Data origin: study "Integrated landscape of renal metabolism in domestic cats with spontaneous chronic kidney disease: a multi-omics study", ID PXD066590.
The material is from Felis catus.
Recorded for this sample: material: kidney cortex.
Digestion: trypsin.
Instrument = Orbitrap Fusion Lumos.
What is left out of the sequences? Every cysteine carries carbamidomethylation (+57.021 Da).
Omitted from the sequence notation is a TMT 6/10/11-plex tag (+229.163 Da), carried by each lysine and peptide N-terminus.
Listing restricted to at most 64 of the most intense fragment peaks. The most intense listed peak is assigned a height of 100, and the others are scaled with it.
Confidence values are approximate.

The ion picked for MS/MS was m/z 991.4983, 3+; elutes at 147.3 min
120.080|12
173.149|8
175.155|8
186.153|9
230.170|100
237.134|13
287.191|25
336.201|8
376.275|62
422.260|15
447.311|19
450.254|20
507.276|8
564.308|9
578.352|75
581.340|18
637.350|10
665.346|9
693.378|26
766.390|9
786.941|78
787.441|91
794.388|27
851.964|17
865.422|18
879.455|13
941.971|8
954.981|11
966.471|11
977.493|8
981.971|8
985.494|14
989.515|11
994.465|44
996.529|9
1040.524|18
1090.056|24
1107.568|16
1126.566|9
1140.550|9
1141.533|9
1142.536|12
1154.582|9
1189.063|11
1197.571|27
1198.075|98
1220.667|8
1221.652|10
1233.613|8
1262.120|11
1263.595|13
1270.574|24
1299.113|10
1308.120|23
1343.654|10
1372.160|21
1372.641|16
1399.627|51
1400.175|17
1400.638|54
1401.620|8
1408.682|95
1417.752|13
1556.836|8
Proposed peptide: unidentified
Measured neutral mass: 2971.473 Da